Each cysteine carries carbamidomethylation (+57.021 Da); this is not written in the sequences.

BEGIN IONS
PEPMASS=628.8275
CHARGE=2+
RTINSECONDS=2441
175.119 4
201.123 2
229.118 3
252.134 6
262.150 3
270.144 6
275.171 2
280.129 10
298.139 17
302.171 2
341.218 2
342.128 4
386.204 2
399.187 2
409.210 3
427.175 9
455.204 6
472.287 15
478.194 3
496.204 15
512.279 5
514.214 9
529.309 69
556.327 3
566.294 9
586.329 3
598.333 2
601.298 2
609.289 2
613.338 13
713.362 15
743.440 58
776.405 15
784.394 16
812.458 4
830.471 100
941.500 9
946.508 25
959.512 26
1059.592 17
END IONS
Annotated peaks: 175.119 (y1 +R), 262.150 (y2 +S), 472.287 (y4 +PI), 529.309 (y5 +G), 743.440 (y7 +IT), 830.471 (y8 +S), 959.512 (y9 +E), 298.139 (b3 +(-17.03)-QSV), 514.214 (b5 +ES), 512.279 (y5-NH3), 812.458 (y8-H2O), 941.500 (y9-H2O), 280.129 (b3-H2O), 496.204 (b5-H2O), 609.289 (b6-H2O), 270.144 (a3), 201.123 (SI internal), 229.118 (VE internal), 302.171 (SIT internal)
Candidates, best first:
1. (-17.03)-QSVESITGPISR	confident, 99%
Mods: cyclisation to pyroglutamate on the N-terminus | Theoretical neutral mass: 1255.6408 Da | Precursor mass error: -0.3 ppm | Bond coverage: 7 of 11 | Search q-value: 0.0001 | Species: Chlamydomonas reinhardtii | Order not shown by the fragments: Q1-V3, I6-T7, P9-I10

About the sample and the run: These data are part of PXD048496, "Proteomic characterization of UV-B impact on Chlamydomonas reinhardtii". The sample was obtained from Chlamydomonas reinhardtii. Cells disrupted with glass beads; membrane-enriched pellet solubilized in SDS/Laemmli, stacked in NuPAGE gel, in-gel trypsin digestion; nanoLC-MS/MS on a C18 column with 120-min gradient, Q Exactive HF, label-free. Sample conditions: material: cells, membrane-enriched pellet; treatment: control (UV-B blocked); time: 16 h; medium: High Salt Medium. The peptides result from digestion with trypsin. Tandem mass spectra were obtained on Q Exactive HF.